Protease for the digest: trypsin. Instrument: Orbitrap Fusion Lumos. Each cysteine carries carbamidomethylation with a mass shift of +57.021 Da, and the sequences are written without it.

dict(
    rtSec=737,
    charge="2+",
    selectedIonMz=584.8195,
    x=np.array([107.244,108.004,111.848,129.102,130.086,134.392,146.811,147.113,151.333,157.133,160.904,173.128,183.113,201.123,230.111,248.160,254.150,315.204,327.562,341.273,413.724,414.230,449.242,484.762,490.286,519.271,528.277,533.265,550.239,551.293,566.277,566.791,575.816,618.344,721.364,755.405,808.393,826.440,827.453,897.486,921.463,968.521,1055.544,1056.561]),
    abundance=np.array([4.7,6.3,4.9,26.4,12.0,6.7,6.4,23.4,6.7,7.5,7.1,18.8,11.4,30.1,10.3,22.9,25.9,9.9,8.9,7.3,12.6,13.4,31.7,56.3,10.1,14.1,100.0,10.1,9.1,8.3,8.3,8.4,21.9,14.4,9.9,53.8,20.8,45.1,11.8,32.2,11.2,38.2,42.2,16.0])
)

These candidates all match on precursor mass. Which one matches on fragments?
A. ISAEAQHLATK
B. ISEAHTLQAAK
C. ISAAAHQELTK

ISAAAHQELTK (C).

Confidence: near certain
Interpreted peaks: 129.10: y1-18 | 130.09: y1-17 | 147.11: y1 | 173.13: a2 | 183.11: b2-18 | 201.12: b2 | 230.11: int. SAA | 248.16: y2 | 254.15: b3-18 | 413.72: y7^2 | 414.23: b5 | 449.24: y8^2 | 484.76: y9^2 | 490.29: y4 | 519.27: y10-18^2 | 528.28: y10^2 | 551.29: b6 | 575.82: precursor-18^2 | 618.34: y5 | 755.41: y6 | 808.39: b8 | 826.44: y7 | 968.52: y9 | 1055.54: y10